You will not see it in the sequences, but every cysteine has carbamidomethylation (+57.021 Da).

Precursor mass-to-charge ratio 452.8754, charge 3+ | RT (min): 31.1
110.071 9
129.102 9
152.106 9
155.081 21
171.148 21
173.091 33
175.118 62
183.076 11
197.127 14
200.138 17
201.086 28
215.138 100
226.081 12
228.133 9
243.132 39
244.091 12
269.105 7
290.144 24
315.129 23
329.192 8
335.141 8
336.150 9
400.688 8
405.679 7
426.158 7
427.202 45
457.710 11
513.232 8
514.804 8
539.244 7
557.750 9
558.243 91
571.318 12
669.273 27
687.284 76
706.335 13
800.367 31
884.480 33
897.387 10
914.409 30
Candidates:
1. LEAENLEMHDR (confidence 0.99)
Formula: C55H89N17O21S
Monoisotopic mass: 1355.6140 Da
Precursor error: -7.1 ppm
From protein: Tuftelin (TUFT1, Q9NNX1)
Location: 333-343
Order not fixed by the main ion series: L1-E2, A3-E4
Assigned peaks:
imm H	110.071
internal-EA-CO	173.091
y1	175.118
internal-EA-H2O	183.076
internal-NL-CO	200.138
internal-EA	201.086
a2	215.138
internal-EN-H2O	226.081
internal-NL	228.133
b2	243.132
internal-EN	244.091
internal-MH	269.105
y2	290.144
internal-AEN	315.129
y5-H2O^2	335.141
y6^2	400.688
y3	427.202
y7^2	457.710
b5-H2O	539.244
y9^2	557.750
y4	558.243
y5-H2O	669.273
y5	687.284
y6	800.367
y7-NH3	897.387
y7	914.409

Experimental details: The specimen is from Homo sapiens. Tandem mass spectra were obtained by HCD.